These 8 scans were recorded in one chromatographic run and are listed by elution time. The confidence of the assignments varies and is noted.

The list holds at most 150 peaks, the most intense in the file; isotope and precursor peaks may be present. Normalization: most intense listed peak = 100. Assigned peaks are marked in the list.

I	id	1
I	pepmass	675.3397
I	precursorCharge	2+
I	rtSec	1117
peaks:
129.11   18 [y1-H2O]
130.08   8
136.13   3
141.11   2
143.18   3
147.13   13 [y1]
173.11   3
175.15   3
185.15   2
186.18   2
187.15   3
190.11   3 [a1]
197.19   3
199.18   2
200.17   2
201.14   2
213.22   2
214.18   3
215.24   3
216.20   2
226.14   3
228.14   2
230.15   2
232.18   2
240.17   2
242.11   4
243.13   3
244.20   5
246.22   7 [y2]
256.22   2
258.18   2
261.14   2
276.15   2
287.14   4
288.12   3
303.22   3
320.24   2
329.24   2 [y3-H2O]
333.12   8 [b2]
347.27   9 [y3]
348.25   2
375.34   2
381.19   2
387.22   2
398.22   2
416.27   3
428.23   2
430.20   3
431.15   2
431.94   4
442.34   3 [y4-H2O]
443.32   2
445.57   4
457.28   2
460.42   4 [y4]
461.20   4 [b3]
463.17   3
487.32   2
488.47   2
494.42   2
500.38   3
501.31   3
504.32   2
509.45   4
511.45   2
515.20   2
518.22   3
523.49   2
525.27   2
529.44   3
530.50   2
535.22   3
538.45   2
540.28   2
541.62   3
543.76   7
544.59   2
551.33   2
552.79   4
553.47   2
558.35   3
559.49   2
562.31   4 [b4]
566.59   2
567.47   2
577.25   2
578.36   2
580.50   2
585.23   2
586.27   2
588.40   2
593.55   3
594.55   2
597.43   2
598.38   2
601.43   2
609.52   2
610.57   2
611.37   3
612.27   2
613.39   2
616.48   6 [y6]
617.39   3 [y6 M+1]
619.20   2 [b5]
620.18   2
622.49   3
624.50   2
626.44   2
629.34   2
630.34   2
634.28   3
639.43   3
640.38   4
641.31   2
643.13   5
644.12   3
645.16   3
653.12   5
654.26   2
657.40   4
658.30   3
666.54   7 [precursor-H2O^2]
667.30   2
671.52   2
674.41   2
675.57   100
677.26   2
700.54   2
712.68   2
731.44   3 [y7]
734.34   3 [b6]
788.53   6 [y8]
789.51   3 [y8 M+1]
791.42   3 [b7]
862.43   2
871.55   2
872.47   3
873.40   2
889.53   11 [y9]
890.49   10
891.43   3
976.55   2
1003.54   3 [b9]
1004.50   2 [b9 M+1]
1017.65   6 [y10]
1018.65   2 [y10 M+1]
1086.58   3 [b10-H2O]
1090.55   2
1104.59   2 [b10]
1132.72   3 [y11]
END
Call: [+57.0215]-C[+57.0215]DKTGDGVITVK (confidence 90%)
Bond coverage: 11 of 11
Organism: Exaiptasia diaphana
Order not shown by the fragments: none

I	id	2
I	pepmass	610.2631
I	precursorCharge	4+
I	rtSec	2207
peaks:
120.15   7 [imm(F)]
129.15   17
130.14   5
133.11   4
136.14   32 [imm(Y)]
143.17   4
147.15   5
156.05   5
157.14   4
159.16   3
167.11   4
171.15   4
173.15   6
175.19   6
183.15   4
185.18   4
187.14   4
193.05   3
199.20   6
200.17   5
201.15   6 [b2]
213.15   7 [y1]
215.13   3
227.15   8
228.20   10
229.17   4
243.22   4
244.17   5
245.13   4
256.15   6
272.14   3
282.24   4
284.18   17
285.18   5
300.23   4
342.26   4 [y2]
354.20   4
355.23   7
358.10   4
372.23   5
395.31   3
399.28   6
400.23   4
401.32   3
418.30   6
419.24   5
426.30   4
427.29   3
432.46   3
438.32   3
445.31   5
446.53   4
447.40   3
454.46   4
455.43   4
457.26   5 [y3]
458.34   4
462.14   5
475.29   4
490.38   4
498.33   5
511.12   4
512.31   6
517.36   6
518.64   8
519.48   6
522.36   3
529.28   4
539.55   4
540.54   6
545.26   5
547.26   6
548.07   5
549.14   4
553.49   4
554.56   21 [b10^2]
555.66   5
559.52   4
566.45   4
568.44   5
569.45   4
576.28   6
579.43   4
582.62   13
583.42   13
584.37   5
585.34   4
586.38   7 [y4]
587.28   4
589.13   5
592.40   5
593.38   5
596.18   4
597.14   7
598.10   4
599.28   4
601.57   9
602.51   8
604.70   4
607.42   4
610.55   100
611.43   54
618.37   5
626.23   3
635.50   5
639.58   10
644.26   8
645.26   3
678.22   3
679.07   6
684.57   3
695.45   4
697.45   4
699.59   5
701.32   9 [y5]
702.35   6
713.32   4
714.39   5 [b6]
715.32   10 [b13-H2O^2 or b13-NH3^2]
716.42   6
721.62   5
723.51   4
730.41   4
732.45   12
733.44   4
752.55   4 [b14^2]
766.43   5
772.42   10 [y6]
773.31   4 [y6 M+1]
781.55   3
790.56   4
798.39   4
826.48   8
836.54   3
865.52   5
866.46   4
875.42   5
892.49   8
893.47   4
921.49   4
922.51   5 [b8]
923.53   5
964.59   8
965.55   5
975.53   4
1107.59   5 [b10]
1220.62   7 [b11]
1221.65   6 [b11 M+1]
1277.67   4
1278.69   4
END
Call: SLFHNDHANALPEGYADEDEH[+57.0215] (confidence 55%) or SLFHNDHANALPEGYADED[+57.0215]EH (confidence 10%) or SLFHNDHANALPEGYADEDE[+57.0215]H (confidence 5%) or none of these (confidence 30%)
Same sequence; the site is what is uncertain.

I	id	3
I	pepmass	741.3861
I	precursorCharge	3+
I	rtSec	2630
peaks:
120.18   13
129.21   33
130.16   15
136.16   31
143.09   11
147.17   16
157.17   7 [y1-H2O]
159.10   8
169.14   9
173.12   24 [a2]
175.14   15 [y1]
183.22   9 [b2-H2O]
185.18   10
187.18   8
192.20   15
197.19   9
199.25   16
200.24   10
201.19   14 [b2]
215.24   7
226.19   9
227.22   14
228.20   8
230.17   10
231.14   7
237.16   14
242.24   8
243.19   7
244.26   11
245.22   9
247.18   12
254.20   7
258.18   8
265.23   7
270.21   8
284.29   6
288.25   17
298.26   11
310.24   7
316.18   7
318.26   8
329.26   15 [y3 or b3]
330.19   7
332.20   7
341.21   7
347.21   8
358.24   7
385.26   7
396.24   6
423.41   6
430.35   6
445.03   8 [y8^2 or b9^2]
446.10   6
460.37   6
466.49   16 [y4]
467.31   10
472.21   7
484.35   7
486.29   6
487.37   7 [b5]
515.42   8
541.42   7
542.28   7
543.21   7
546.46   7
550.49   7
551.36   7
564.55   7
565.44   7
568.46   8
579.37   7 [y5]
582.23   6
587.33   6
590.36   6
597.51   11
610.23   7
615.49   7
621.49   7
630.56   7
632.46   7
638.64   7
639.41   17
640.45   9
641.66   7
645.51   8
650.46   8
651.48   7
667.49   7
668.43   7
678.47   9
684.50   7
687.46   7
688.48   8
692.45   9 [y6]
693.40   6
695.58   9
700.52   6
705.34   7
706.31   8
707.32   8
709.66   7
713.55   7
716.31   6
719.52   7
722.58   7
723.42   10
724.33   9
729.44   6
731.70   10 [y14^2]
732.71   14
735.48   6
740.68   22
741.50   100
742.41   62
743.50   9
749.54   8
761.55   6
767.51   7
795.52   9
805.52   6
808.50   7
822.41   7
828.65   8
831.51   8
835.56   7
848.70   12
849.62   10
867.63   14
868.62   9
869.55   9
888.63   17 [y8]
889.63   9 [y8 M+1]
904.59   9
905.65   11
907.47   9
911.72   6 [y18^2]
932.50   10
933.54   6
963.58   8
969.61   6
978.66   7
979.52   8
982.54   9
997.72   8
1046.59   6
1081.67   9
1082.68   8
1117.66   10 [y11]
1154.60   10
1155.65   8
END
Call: SLQASAMAQTDTGAPVIIHPGR via the M+1 peak (confidence 98%)
Bond coverage: 10 of 21
Order not shown by the fragments: S1-L2, Q3-A4, A6-A8, Q9-D11, T12-A14, P15-V16, H19-G21

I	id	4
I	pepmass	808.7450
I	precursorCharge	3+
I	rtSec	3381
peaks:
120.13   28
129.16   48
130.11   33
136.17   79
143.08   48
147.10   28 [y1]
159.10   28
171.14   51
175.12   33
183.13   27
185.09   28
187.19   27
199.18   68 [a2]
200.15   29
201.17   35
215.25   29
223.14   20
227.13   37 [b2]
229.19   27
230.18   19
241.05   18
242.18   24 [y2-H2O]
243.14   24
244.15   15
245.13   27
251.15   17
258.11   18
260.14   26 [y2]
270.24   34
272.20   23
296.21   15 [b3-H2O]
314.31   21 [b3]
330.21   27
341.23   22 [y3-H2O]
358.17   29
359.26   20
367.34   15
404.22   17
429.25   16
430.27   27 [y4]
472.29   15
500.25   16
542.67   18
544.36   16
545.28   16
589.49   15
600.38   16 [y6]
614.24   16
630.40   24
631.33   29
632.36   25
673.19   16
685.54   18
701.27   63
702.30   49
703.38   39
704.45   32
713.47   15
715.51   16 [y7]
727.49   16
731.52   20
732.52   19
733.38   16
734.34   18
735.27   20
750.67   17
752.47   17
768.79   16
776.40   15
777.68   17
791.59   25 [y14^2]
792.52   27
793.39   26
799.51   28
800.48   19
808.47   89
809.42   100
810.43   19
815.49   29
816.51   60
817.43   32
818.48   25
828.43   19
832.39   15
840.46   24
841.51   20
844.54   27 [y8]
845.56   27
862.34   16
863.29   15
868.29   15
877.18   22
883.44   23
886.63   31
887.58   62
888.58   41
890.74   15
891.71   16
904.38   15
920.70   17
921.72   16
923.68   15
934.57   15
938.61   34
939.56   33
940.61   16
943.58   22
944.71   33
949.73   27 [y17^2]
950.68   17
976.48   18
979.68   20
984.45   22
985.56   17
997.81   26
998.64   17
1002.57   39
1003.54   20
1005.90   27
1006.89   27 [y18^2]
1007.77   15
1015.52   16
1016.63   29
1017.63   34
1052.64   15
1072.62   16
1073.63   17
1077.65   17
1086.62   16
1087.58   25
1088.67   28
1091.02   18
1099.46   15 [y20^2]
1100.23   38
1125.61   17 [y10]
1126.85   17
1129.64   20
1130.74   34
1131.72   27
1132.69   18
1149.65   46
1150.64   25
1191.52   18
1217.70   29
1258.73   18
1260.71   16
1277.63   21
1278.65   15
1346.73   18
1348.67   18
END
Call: IISVNDSNLEDVSH[+57.0215]EDAVAVLK (confidence 45%) or IISVNDSNLE[+57.0215]DVSHEDAVAVLK (confidence 5%) or IISVNDSNLED[+57.0215]VSHEDAVAVLK (confidence 5%) or none of these (confidence 45%)
Same sequence; the site is what is uncertain.

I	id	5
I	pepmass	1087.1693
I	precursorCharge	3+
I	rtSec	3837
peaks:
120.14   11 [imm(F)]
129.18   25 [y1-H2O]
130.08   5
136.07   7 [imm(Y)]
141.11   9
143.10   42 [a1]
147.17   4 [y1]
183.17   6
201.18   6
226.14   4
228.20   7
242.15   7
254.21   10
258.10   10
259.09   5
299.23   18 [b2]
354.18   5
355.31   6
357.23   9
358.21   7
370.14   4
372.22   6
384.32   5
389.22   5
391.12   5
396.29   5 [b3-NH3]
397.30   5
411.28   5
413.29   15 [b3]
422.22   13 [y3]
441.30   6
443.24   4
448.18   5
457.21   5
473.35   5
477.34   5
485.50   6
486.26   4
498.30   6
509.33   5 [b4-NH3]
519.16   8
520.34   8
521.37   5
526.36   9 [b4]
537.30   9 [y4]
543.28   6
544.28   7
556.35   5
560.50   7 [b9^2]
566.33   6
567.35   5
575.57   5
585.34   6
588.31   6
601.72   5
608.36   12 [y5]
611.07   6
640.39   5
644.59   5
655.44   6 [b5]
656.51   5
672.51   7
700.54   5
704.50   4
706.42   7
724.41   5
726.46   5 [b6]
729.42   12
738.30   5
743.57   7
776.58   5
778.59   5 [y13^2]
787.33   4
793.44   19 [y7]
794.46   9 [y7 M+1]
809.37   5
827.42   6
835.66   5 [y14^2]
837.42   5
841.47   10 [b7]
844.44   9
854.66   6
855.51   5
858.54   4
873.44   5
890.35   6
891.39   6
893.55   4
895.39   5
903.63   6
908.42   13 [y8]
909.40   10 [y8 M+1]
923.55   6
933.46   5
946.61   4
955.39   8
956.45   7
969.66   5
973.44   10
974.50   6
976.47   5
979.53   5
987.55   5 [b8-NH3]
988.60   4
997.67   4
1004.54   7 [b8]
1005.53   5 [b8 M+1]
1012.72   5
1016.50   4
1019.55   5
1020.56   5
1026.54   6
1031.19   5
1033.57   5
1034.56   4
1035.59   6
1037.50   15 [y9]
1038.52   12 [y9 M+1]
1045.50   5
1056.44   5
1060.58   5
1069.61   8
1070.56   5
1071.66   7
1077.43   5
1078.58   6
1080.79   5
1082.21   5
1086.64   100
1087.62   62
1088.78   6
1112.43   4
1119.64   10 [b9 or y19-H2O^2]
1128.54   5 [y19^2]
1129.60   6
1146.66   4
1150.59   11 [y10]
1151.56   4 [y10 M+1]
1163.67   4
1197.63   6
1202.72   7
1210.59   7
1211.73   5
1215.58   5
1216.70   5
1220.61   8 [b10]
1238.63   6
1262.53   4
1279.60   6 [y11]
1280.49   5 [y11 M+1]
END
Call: [+57.0215]-LKNLEADYDTLQENFEELEDGKADM[+15.9949]QK (confidence 75%) or none of these (confidence 25%)

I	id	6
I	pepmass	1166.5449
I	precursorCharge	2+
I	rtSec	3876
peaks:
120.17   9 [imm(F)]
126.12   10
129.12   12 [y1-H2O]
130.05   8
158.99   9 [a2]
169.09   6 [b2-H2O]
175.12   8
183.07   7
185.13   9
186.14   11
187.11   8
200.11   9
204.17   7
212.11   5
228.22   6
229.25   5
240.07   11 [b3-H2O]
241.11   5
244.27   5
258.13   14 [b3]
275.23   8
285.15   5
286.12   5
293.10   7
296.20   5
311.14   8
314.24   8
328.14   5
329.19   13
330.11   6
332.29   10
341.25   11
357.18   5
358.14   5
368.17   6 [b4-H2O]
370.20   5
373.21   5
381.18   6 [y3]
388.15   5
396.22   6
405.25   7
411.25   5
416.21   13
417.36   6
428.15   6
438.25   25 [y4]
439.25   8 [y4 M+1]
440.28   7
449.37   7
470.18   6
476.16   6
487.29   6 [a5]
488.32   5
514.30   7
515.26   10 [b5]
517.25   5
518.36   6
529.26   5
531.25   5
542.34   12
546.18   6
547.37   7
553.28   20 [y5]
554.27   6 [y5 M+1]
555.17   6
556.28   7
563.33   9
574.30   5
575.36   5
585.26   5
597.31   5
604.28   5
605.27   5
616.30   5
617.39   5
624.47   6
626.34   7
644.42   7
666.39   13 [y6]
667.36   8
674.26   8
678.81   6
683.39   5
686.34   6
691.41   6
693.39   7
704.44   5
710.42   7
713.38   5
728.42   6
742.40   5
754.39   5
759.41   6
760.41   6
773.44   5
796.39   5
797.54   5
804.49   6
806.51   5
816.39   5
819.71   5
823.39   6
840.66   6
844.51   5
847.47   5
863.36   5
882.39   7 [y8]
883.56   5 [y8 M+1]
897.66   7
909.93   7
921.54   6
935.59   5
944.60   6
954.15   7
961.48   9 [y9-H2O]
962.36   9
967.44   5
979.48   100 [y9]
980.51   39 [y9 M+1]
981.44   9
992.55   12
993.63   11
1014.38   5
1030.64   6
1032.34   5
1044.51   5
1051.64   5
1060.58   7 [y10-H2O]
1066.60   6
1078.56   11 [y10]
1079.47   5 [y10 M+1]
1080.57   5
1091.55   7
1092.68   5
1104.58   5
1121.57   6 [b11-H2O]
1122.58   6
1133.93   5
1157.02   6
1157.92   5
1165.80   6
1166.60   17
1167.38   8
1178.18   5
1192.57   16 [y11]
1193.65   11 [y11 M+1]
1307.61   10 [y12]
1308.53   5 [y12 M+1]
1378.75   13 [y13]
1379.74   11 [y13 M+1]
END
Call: VSAQEFSGFADNVPSEIDGSFK via the M+1 peak (confidence 99%)
Bond coverage: 12 of 21
Organism: Exaiptasia diaphana
Order not shown by the fragments: V1-A3, Q4-E5, F6-F9, S15-E16, S20-K22

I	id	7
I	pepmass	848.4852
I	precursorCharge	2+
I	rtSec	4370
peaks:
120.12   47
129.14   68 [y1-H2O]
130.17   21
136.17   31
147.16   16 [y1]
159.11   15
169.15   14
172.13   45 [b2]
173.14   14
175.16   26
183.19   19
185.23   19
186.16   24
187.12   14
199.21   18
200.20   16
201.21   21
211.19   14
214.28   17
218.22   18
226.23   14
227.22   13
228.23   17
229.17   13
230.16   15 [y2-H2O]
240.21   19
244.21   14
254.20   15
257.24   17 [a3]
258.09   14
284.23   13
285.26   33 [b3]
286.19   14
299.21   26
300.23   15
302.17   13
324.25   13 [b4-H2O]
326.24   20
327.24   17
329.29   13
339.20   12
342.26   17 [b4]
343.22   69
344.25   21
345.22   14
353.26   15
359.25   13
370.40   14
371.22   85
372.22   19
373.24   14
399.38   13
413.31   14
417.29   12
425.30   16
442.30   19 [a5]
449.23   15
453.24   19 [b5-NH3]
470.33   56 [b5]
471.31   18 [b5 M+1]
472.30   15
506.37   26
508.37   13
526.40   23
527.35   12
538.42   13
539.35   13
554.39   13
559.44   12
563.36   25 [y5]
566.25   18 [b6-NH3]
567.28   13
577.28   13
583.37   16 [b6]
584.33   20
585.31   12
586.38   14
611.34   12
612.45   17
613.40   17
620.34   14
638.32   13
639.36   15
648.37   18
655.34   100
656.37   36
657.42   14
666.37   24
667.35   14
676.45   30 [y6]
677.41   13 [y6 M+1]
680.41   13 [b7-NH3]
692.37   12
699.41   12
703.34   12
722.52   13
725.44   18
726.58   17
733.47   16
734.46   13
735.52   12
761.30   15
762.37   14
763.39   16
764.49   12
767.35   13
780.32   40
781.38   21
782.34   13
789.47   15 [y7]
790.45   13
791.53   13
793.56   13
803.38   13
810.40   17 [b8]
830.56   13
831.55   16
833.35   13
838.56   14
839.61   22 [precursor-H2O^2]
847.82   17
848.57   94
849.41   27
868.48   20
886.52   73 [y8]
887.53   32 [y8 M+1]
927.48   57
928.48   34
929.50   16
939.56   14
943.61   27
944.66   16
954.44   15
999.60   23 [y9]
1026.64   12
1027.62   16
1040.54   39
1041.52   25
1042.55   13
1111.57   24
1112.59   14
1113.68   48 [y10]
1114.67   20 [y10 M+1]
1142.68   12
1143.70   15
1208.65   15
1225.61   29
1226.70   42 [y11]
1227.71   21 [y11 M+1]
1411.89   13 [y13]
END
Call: [+57.0215]-GGIGQINLPILSDLTK (confidence 75%) or none of these (confidence 25%)

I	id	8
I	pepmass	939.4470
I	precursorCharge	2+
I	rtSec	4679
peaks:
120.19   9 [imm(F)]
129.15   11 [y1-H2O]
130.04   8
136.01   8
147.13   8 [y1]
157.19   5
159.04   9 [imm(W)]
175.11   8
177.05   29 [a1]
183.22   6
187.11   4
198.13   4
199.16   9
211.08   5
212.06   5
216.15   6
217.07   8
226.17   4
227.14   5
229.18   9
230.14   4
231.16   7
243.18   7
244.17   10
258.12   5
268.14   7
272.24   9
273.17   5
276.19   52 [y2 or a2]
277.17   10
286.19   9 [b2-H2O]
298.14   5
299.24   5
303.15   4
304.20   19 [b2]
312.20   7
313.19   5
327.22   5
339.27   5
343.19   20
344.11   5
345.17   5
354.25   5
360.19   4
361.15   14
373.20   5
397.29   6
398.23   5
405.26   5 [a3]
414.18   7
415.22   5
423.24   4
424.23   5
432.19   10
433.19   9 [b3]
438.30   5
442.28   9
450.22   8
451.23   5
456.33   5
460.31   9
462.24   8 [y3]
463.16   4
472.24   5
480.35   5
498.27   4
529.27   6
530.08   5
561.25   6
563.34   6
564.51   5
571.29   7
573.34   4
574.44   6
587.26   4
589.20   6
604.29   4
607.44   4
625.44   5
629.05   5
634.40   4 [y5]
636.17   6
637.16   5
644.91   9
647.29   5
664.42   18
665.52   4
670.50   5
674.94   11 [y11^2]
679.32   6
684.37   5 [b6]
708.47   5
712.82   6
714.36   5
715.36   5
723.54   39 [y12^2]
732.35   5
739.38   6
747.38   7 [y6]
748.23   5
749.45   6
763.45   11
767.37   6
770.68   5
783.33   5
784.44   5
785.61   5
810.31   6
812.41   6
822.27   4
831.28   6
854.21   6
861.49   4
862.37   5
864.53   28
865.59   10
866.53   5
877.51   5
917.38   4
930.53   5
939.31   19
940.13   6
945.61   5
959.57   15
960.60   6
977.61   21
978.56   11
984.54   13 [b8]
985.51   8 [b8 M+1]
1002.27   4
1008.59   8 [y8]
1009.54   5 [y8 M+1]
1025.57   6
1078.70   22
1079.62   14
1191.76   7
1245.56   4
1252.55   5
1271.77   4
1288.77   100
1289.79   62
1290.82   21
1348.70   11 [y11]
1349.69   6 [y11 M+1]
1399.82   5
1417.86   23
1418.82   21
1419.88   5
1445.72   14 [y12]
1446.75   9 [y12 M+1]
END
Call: [+57.0215]-FVEPPGWNFLGDWEK (confidence 70%) or none of these (confidence 30%)

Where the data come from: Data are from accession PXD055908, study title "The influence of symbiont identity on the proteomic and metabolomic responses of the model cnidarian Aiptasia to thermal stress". The biological source of the sample is Exaiptasia diaphana. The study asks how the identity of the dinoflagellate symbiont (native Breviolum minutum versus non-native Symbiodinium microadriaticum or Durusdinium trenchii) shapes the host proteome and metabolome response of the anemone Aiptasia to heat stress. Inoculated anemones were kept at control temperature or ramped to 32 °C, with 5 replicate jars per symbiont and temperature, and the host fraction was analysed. Recorded for this sample: material: host tissue fraction (symbionts removed). Cleaved with trypsin. Mass spectrometer: Orbitrap Fusion Lumos. Fragmentation method: HCD. MS2 resolution: low (0.5 m/z tolerance).